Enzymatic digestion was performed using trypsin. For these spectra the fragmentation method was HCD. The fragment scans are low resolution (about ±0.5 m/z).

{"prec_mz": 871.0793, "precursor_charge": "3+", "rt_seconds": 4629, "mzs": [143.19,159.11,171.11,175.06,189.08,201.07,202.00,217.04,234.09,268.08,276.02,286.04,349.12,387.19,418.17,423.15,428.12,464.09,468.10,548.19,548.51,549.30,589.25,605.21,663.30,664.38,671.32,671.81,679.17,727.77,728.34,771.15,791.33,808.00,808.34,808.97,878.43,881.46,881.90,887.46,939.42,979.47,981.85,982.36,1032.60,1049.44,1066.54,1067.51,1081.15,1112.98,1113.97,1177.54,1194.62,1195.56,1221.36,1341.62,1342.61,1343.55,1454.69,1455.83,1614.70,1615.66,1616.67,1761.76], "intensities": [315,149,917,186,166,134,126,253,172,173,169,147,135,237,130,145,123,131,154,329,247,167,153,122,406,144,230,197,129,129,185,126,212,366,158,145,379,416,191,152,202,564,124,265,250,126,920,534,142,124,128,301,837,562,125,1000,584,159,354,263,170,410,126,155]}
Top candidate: AVTDC[Carbamidomethyl]TSN[Deamidated]FC[Carbamidomethyl]LFQSTSKDLLFR
Confidence: 75%
Competing matches: AVTDC[Carbamidomethyl]TSNFC[Carbamidomethyl]LFQ[Deamidated]STSKDLLFR (15%)
Measured neutral mass: 2610.216 Da
Peak annotations (first sequence):
a(2) 143.19
b(2) 171.11
y(1) 175.06
b(4) 387.19
y(3)-17 418.17
y(4) 548.19
y(5) 663.30
y(5) 13C 664.38
y(11)^2+ 671.32
y(12)^2+ 728.34
y(6) 791.33
y(13)^2+ 808.00
y(7) 878.43
y(14)^2+ 881.46
y(15)^2+ 939.42
y(8) 979.47
y(16)^2+ 982.36
b(18)^2+ 1032.60
y(9)-17 1049.44
y(9) 1066.54
y(9) 13C 1067.51
y(18)^2+ 1112.98
y(10)-17 1177.54
y(10) 1194.62
y(10) 13C 1195.56
y(20)^2+ 1221.36
y(11) 1341.62
y(11) 13C 1342.61
y(12) 1454.69
y(12) 13C 1455.83
y(13) 1614.70
y(14) 1761.76